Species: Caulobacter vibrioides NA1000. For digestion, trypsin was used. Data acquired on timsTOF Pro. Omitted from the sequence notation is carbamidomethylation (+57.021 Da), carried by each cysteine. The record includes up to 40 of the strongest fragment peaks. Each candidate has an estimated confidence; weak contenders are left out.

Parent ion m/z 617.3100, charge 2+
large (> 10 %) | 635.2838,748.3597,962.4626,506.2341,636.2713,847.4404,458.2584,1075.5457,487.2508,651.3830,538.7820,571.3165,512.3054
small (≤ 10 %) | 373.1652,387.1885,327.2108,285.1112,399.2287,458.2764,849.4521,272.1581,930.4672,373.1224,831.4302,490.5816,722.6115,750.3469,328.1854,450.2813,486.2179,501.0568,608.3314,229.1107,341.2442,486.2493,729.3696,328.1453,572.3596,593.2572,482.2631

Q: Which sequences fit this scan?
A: SALDVLEAMER
Assignment confidence: 99%
Lower-ranked matches: n/a

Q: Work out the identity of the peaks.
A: b3 (272.1581) | LDV internal (328.1854) | b4 (387.1885) | a5 (458.2584) | b5 (486.2493) | y4 (506.2341) | y5 (635.2838) | y6 (748.3597) | y7 (847.4404) | b9 (930.4672) | y8 (962.4626) | y9 (1075.5457)

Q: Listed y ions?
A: y4, y5, y6, y7, y8 and y9.

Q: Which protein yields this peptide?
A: Phospholipase D (CCNA_00556, A0A0H3C739), residues 415 to 425.

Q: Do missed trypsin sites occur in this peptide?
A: No missed sites.

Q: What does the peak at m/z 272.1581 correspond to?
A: m/z 272.1581 is identified as b3, representing the first 3 residues (SAL), charge 1+.